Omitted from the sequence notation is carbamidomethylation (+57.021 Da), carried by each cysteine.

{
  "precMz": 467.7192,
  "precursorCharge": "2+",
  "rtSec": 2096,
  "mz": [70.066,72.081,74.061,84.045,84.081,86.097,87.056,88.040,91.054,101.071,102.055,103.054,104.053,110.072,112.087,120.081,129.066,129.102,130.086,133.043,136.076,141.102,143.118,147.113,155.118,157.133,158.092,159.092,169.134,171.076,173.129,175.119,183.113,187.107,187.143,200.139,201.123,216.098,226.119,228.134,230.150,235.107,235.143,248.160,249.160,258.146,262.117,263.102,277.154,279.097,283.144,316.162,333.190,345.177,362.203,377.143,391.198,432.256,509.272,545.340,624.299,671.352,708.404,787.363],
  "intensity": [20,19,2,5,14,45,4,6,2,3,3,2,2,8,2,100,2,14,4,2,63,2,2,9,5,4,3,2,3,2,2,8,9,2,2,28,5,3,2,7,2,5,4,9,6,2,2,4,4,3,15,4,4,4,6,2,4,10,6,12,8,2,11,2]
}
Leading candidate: FYDFNTK
Conf.: very high
Elemental formula: C45H59N9O13
Share of listed intensity explained: 52%
Bond coverage: 6 of 6
Measured neutral mass: 933.424 Da
Order not fixed by the main ion series: none
Fragment matches: imm T (74.061) | imm K-NH3 (84.081) | imm N (87.056) | imm D (88.040) | imm F (120.081) | y1-H2O (129.102) | y1-NH3 (130.086) | imm Y (136.076) | y1 (147.113) | int. NT (216.098) | y2-H2O (230.150) | int. DF-CO (235.107) | y2 (248.160) | int. FN (262.117) | int. DF (263.102) | int. YD (279.097) | a2 (283.144) | y3-NH3 (345.177) | y3 (362.203) | int. DFN (377.143) | y4 (509.272) | y5 (624.299) | y6 (787.363)
Probable co-eluting peptide: NLYIVTGR, 2+, precursor 468.27. Ions: y1 (175.119) | b2 (228.134) | y3 (333.190) | b3 (391.198) | y4 (432.256) | y5 (545.340) | y6 (708.404)

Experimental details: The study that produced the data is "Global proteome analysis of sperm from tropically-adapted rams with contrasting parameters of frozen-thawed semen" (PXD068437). Taxon: Ovis aries. Sample conditions: strain: hair sheep. Peptides were produced with trypsin as the protease. Acquisition was done on Q Exactive Plus.